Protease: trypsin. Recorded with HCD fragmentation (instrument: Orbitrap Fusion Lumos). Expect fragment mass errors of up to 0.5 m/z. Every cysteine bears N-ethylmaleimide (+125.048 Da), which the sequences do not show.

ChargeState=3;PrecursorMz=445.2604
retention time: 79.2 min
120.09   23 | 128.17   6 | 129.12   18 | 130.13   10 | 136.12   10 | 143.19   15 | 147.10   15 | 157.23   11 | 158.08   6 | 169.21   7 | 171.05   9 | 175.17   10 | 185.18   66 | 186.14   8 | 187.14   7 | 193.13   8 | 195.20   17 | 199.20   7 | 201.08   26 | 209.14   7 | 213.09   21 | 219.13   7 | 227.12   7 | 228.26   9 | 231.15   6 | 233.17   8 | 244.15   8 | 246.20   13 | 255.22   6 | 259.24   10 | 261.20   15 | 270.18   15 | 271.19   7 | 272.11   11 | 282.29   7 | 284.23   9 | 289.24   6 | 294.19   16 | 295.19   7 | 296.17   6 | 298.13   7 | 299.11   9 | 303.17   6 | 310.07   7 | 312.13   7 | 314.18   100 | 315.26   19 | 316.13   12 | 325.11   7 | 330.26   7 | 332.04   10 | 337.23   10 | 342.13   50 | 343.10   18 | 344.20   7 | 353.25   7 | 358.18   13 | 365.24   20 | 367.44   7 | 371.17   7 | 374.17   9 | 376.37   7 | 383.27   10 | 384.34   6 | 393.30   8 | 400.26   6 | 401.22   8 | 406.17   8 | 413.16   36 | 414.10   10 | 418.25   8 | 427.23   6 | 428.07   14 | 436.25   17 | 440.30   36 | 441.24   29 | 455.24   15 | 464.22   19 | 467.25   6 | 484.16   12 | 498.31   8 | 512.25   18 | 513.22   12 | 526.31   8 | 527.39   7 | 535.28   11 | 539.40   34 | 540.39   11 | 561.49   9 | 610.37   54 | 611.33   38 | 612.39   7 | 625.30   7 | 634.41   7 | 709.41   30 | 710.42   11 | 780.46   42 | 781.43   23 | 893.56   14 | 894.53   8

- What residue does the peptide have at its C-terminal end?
  Lysine, i.e. K.

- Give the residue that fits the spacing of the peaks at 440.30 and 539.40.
  The peaks are 99.10 apart, matching valine (V) with residue mass 99.07.

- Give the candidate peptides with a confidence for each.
  VLCLAVAVGHVK, high

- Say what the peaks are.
  185.18 = a(2) | 610.37 = y(6) | 780.46 = y(8) | 413.16 = a(3) | 440.30 = y(4) | 539.40 = y(5) | 709.41 = y(7) | 781.43 = y(8) M+1 | 213.09 = b(2) | 365.24 = y(3)-H2O | 129.12 = y(1)-H2O | 195.20 = b(2)-H2O | 147.10 = y(1) | 270.18 = y(5)++ | 893.56 = y(9) | 246.20 = y(2) | 540.39 = y(5) M+1 | 710.42 = y(7) M+1 | 383.27 = y(3) | 561.49 = y(10)++ | 526.31 = a(4) | 625.30 = b(5)

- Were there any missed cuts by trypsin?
  Missed cleavages: none.

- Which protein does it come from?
  Large ribosomal subunit protein uL1 (RPL10A, P62906, Homo sapiens), residues 162 to 173; the same sequence is also encoded elsewhere (other genes: 1).